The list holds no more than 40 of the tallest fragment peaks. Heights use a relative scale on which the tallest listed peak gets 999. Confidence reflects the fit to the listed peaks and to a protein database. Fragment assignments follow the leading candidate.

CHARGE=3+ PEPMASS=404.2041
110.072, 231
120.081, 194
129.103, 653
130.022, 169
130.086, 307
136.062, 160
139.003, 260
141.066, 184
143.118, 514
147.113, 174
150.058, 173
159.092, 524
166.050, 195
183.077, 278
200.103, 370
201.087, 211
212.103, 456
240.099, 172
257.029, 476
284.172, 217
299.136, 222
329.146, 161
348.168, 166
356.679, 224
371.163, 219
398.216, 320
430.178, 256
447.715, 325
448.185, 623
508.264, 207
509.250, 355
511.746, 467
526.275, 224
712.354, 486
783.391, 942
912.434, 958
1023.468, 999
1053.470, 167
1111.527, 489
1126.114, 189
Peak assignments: 147.113: y1 +K, 284.172: y2 +H, 398.216: y3 +N, 526.275: y4 +Q, 712.354: y5 +W, 356.679: y5^2+, 783.391: y6 +A, 912.434: y7 +E, 1111.527: y9 +AQ, 129.103: y1-H2O, 130.086: y1-NH3, 508.264: y4-H2O, 509.250: y4-NH3, 348.168: y5-NH3^2+, 447.715: y7-H2O^2+, 1023.468: y8-NH3, 511.746: y8-H2O^2+, 143.118: a2, 183.077: internal EA-H2O, 200.103: internal AQ, 201.087: internal EA, 329.146: internal AQE, 110.072: H immonium, 159.092: W immonium
Likeliest peptide: VAQEAWQNHK [99%]
Chemical formula: C53H79N17O16 | Intensity explained: 70% | Bond coverage: 8 of 9 | Observed mass: 1209.590 Da | Order not fixed by the main ion series: A2-Q3

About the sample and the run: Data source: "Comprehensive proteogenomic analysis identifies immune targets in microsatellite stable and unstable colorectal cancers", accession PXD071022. Source species: Homo sapiens. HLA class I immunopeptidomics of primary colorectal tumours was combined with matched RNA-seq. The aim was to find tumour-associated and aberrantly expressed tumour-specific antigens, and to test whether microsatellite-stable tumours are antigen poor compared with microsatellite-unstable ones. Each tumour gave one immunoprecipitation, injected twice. Sample details: material: primary tumor tissue (colon); clinical group: gastrointestinal stromal tumor; extract: HLA class I peptides (W6/32 immunoprecipitation). The peptides under study were measured in the absence of a protease digestion step. Instrument used: Orbitrap Ascend.